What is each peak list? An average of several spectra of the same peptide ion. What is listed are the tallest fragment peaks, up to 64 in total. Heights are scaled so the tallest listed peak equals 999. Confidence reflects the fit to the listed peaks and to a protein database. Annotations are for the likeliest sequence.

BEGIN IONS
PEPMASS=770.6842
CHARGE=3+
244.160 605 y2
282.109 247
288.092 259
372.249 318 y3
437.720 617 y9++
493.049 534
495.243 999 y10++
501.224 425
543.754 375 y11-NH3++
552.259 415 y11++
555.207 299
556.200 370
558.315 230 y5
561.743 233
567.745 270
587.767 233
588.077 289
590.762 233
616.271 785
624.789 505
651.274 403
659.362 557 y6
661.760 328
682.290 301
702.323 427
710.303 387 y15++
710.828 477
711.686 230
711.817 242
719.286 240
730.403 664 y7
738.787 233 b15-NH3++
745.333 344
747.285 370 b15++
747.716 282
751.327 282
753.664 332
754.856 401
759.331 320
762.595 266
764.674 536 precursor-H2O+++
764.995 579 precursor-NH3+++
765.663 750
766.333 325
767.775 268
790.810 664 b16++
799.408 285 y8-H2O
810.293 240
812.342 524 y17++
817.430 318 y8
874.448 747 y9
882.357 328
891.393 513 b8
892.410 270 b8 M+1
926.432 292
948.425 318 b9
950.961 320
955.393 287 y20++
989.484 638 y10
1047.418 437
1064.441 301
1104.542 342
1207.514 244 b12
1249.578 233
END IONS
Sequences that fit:
  RPFGNDGFGDGSNN(deam)GSATGEKPK: 95%
Chemical formula: C96H144N30O37
Intensity explained: 47%
Order not shown by the fragments: R1-F3, G4-D6, G7-F8, D10-S12, G19-E20, P22-K23

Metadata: Species of origin: Zea mays. Fragmentation mode: CID.